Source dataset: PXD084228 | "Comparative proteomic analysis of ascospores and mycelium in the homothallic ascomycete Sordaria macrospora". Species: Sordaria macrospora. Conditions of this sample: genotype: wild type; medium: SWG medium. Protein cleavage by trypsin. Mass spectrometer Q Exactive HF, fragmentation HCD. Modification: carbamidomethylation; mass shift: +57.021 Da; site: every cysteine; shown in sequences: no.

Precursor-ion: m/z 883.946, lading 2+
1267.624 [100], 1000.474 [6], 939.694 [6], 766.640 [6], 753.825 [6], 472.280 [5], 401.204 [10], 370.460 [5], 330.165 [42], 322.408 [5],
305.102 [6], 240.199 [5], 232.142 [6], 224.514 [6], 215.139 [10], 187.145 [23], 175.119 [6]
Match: TLDAVPGLWQSYFNR
Conf.: 90%
Mods: none
Calculated mass: 1765.8788 Da
Share of listed intensity explained: 78%
Bond coverage: 6 of 14
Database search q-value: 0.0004
Taxon: Sordaria macrospora
Precursor neutral mass: 1765.877 Da
Stretches of unproven order: T1-L2, P6-L8, W9-N14
Peak annotations: [(175.12, "y1+"), (187.15, "a2+"), (215.14, "b2+"), (330.17, "b3+"), (401.20, "b4+"), (1000.47, "y7+"), (1267.62, "y10+")]